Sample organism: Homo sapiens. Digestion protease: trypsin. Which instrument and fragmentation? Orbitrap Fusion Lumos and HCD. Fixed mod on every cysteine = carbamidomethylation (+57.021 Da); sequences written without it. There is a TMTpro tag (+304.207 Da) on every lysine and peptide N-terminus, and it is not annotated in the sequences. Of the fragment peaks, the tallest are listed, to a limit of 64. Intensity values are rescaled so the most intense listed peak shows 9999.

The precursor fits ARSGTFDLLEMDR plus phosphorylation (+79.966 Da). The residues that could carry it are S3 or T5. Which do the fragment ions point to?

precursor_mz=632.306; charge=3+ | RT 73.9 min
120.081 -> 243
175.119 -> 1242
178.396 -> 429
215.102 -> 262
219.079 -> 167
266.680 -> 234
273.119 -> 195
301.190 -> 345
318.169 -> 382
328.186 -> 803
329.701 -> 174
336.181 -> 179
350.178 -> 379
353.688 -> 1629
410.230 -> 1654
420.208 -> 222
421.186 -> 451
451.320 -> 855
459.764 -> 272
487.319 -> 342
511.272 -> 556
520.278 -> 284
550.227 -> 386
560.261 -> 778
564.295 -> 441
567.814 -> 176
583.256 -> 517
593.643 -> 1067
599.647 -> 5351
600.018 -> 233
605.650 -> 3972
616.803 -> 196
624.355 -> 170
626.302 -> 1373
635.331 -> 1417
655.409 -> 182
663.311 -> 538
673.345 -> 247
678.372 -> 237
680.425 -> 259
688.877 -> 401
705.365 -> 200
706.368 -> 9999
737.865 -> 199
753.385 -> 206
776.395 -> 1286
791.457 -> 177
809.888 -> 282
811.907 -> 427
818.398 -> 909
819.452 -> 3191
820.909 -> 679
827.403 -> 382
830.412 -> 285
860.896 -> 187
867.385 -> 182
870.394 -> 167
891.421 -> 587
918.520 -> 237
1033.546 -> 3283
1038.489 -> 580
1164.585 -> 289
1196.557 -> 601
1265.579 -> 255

A modification at S3 accounts for b3++ at 350.178 and y10 at 1196.557, whereas one at T5 does not. Localized to S3: ARS[Phospho]GTFDLLEMDR.

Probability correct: 99%
Peak labels: 599.647 (parent-H3PO4+++), 626.302 (parent-H2O+++), 776.395 (y6), 175.119 (y1), 560.261 (b7++), 1196.557 (y10), 891.421 (y7), 1038.489 (y8), 511.272 (b7-H3PO4++), 663.311 (y5), 421.186 (y3), 811.907 (b12-H3PO4++), 688.877 (b10-H3PO4++), 550.227 (y4), 350.178 (b3++), 301.190 (b3-H3PO4++), 1265.579 (y11-H3PO4), 673.345 (b9++), 120.081 (imm F), 266.680 (b2++), 420.208 (b5-H2O++), 737.865 (b10++), 616.803 (b8++), 273.119 (y2-NH3), 860.896 (b12++), 567.814 (b8-H3PO4++), 329.701 (b4-H3PO4++), 624.355 (b9-H3PO4++)